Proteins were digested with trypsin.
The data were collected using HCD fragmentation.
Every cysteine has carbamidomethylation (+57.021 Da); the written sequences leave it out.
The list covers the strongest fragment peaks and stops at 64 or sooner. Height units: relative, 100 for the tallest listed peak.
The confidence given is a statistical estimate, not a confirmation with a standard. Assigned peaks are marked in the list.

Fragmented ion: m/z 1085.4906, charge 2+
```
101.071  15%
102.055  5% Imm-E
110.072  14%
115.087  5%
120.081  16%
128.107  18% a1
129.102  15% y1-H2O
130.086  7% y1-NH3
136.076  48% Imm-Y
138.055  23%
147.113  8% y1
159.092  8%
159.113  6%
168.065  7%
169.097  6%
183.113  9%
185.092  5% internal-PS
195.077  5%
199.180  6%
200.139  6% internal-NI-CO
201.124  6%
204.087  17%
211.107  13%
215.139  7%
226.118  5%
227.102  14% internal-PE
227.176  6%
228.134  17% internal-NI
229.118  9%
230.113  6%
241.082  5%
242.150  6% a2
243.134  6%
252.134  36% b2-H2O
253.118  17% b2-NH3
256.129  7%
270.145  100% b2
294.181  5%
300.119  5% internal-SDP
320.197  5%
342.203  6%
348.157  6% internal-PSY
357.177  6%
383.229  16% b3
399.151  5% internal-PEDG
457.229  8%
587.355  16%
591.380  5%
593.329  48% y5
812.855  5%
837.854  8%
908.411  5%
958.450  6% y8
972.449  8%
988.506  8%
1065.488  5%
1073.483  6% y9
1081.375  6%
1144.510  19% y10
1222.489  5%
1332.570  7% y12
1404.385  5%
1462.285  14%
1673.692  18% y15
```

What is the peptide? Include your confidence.
(+42.01)-LNINPEDGMADYSDPSYVK 99%